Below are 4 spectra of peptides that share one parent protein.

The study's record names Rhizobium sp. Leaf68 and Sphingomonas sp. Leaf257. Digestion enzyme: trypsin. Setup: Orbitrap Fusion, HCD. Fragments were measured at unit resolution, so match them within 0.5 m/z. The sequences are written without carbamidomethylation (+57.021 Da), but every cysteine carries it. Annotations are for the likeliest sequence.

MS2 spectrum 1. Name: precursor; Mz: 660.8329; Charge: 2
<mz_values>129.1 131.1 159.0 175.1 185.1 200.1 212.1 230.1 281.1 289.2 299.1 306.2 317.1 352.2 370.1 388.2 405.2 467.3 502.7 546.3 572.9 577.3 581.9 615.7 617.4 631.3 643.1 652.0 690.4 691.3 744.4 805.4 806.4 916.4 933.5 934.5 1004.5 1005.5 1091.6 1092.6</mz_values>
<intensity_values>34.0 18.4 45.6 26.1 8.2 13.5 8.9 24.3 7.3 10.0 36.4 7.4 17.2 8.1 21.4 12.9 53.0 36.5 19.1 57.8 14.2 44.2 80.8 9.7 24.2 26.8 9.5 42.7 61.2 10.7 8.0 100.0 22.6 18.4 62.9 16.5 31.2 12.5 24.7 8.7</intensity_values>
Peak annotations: y1 = 175.1 | y2 = 306.2 | y3 = 405.2 | y5 = 577.3 | y6 = 690.4 | y7 = 805.4 | y8 = 933.5 | y8^2 = 467.3 | y9 = 1004.5 | y9^2 = 502.7 | y10 = 1091.6 | y10^2 = 546.3 | y11^2 = 581.9 | y12^2 = 617.4 | b2 = 159.0 | b3 = 230.1 | b4 = 317.1 | b5 = 388.2 | b7 = 631.3 | b8 = 744.4 | b10 = 916.4 | y11-H2O^2 = 572.9 | b3-H2O = 212.1 | b4-H2O = 299.1 | b5-H2O = 370.1 | a2 = 131.1 | a4 or y2-NH3 = 289.2 | precursor-H2O^2 = 652.0 | y6 M+1 = 691.3 | y7 M+1 = 806.4 | y8 M+1 = 934.5 | y9 M+1 = 1005.5 | y10 M+1 = 1092.6
Rank 1: SAASAKDLGDVMR, confident, 99%

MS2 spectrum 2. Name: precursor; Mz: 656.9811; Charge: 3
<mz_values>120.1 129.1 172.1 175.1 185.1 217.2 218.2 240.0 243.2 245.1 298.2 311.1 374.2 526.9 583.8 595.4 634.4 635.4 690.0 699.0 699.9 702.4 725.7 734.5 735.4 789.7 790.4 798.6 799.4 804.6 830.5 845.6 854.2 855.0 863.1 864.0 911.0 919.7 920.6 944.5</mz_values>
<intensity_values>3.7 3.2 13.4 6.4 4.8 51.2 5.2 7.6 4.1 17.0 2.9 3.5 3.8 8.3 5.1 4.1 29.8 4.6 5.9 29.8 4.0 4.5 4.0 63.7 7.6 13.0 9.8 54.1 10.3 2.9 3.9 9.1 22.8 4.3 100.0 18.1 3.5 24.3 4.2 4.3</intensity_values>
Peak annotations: y1 = 175.1 | y5 = 595.4 | y5^2 = 298.2 | y9^2 = 526.9 | y10^2 = 583.8 | y11^2 = 634.4 | y12^2 = 699.0 | y13^2 = 734.5 | y14^2 = 798.6 | y15^2 = 863.1 | y16^2 = 919.7 | b2 = 245.1 | b3 = 374.2 | b6 = 702.4 | y15-H2O^2 = 854.2 | a2 = 217.2 | y14-H2O^2 or y14-NH3^2 = 789.7 | Imm-F = 120.1
Rank 1: MLEQAETNTREAFAAMR, confident, 99%

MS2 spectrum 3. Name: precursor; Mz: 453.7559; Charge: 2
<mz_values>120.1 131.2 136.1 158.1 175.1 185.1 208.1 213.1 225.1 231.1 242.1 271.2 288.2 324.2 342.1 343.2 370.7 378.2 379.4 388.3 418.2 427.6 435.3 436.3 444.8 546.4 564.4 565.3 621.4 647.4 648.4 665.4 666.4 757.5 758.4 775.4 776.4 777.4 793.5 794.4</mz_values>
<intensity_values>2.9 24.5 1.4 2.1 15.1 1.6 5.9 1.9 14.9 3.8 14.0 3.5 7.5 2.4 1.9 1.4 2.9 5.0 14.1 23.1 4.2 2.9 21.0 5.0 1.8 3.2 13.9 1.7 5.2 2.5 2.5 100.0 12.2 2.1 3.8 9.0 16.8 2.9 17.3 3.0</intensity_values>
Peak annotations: y1 = 175.1 | y2 = 288.2 | y3 = 435.3 | y4 = 564.4 | y5 = 665.4 | y6 = 793.5 | b2 = 242.1 | y1-NH3 = 158.1 | y2-NH3 = 271.2 | y3-NH3 = 418.2 | y4-H2O = 546.4 | y5-H2O = 647.4 | y5-NH3 = 648.4 | y5-H2O^2 = 324.2 | y6-H2O = 775.4 | y6-NH3 = 776.4 | y6-H2O^2 = 388.3 | b2-NH3 = 225.1 | Imm-F = 120.1 | y3 M+1 = 436.3 | y4 M+1 = 565.3 | y5 M+1 = 666.4 | y6-NH3 M+1 = 777.4 | y6 M+1 = 794.4
Rank 1: IQTEFLR, confident, 99%

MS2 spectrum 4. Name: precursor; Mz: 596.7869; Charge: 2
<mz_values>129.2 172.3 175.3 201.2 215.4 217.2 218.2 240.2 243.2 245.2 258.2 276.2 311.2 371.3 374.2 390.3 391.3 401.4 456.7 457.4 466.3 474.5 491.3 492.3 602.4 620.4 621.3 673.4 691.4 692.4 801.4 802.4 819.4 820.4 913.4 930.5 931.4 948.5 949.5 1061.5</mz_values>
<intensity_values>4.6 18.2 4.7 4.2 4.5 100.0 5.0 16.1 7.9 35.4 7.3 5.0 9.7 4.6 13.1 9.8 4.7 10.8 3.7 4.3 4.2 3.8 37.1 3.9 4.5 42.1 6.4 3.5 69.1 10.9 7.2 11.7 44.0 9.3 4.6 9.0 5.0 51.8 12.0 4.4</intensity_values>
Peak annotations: y1 = 175.3 | y2 = 276.2 | y3 = 390.3 | y4 = 491.3 | y5 = 620.4 | y6 = 691.4 | y7 = 819.4 | y8 = 948.5 | y9 = 1061.5 | b2 = 245.2 | b3 = 374.2 | y2-H2O = 258.2 | y5-H2O = 602.4 | y6-H2O = 673.4 | y7-H2O = 801.4 | y7-NH3 = 802.4 | y7-H2O^2 = 401.4 | y8-H2O = 930.5 | a2 = 217.2 | y4 M+1 = 492.3 | y5 M+1 = 621.3 | y6 M+1 = 692.4 | y7 M+1 = 820.4 | y8 M+1 = 949.5
Rank 1: MLEQAETNTR, confident, 99%

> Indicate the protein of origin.
Phasin family protein (N4G62_15075, A0ABU5LTT7, Sphingomonas sanguinis).

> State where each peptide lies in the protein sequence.
MLEQAETNTR (35-44), MLEQAETNTREAFAAMR (35-51), SAASAKDLGDVMR (52-64), IQTEFLR (65-71).

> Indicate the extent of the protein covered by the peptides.
covered=37; length=105 residues; coverage=35%